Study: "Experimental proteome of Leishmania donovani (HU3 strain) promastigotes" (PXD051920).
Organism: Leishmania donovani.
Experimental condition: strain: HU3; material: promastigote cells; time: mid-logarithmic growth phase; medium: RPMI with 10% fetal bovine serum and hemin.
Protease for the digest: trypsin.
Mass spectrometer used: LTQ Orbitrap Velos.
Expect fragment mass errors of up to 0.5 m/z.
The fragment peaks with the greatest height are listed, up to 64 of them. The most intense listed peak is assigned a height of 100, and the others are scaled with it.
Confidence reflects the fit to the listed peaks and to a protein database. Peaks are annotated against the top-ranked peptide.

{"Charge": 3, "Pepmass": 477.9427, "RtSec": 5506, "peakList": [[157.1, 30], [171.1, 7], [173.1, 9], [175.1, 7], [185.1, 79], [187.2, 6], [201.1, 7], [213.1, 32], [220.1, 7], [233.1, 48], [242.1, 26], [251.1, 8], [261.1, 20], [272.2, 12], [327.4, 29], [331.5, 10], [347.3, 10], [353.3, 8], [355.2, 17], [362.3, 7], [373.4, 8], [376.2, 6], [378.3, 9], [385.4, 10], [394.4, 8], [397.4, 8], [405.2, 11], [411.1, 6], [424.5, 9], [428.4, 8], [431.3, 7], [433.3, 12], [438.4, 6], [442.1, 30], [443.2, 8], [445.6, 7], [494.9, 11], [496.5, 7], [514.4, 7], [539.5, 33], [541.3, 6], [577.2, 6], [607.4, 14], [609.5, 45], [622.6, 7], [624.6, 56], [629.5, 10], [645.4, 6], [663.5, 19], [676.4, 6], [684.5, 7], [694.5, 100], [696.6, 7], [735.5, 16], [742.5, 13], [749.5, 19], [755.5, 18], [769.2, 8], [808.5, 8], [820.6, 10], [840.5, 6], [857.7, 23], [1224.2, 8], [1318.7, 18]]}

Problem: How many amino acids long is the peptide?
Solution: Number of residues: 14.

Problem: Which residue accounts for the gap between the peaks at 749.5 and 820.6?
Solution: The separation is 71.1, consistent with alanine (A) at residue mass 71.0.

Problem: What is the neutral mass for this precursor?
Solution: Multiplying (m/z − 1.00728) by 3 gives a neutral mass of 1430.806 Da.

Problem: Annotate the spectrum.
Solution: [(175.1, "y1"), (749.5, "y6"), (820.6, "y7"), (539.5, "y10(2+)"), (624.6, "y12(2+)"), (1318.7, "y13"), (185.1, "b2"), (242.1, "b3"), (355.2, "b4"), (541.3, "b6"), (629.5, "b13(2+)"), (438.4, "b10-H2O(2+)"), (157.1, "y1-H2O or a2")]

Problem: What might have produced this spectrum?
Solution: LAGLDAAAPIHQVR [almost certain]

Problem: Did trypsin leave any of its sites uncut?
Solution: None were missed.

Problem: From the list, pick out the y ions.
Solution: y1, y6, y7, y10, y12 and y13.

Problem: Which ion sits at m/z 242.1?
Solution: What appears at m/z 242.1 is b3, namely the first 3 residues (LAG), charge 1+.